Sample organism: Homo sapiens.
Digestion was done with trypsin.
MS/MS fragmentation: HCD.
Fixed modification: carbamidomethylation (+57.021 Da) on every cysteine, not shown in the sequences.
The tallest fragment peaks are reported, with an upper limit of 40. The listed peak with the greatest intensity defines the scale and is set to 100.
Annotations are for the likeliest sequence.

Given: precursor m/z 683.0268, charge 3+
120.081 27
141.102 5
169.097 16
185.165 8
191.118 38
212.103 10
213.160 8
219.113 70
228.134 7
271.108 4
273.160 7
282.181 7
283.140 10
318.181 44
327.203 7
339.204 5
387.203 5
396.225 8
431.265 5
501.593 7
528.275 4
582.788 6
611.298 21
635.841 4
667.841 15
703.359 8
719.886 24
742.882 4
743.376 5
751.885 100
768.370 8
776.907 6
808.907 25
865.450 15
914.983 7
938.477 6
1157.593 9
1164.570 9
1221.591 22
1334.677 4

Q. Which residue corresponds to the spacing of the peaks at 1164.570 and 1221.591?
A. Observed difference: 57.021. Matching residue: glycine (G). Residue mass: 57.021.

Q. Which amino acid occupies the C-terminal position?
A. Lysine (K)

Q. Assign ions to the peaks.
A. 768.370: y7, 938.477: y9, 1164.570: y11, 582.788: y11++, 1221.591: y12, 611.298: y12++, 1334.677: y13, 667.841: y13++, 703.359: y14++, 751.885: y15++, 808.907: y16++, 865.450: y17++, 914.983: y18++, 219.113: b2, 318.181: b3, 431.265: b4, 1157.593: y12-CH4SO, 635.841: y13-CH4SO++, 719.886: y15-CH4SO++, 742.882: y15-H2O++, 743.376: y15-NH3++, 776.907: y16-CH4SO++, 191.118: a2, 141.102: internal-PA-CO, 169.097: internal-PA, 185.165: internal-VL-CO, 212.103: internal-NP, 213.160: internal-VL, 228.134: internal-LN, 282.181: internal-PAI, 283.140: internal-NPA, 327.203: internal-VLN, 339.204: internal-PAIG, 396.225: internal-LNPA, 120.081: immonium F

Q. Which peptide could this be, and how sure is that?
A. AFVLNPAIGPEGLSGSSRM[Oxidation]K (almost certain)